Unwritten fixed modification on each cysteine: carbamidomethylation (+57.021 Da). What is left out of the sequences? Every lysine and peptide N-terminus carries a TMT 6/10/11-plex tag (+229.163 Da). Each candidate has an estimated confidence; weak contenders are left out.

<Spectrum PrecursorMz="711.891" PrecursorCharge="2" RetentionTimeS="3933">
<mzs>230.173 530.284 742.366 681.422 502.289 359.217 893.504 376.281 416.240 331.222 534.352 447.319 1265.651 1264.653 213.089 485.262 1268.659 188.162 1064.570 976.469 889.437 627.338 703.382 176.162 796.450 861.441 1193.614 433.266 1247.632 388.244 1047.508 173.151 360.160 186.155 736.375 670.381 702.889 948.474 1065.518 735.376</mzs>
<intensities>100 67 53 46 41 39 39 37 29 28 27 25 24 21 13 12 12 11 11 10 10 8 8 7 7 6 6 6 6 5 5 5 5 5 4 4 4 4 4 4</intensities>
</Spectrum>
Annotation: 376.281 [y(1) +K], 447.319 [y(2) +A], 534.352 [y(3) +S], 681.422 [y(4) +F], 796.450 [y(5) +D], 893.504 [y(6) +P], 1064.570 [y(8) +GN], 359.217 [b(1) +E], 416.240 [b(2) +G], 530.284 [b(3) +N], 627.338 [b(4) +P], 742.366 [b(5) +D], 889.437 [b(6) +F], 976.469 [b(7) +S], 1047.508 [b(8) +A], 331.222 [a(1)], 388.244 [a(2)], 502.289 [a(3)], 861.441 [a(6)], 948.474 [a(7)], 702.889 [precursor-18^2], 703.382 [precursor-17^2], 213.089 [internal-PD], 360.160 [internal-PDF], 230.173 [intact tag]
Peptide: EGNPDFSAK [0.99]
Modified residues: only the fixed ones | Chemical formula: C57[13C]8H101N13[15N]2O20 | Calculated mass: 1421.7556 Da | Intensity explained: 83% | Protein match: Iron-sulfur cluster carrier protein (Dhaf_1985, B8FRB0) | Residues: 21-29 | Order not shown by the fragments: none

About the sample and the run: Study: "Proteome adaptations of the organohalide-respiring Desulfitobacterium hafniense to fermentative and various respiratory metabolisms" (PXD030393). The specimen is from Desulfitobacterium hafniense DCB-2. Sample details: strain: DCB-2; material: cells; extract: OFF-Gel peptide fraction; fraction: 01. The proteins were cleaved with trypsin. Acquisition: HCD on Orbitrap Fusion Lumos.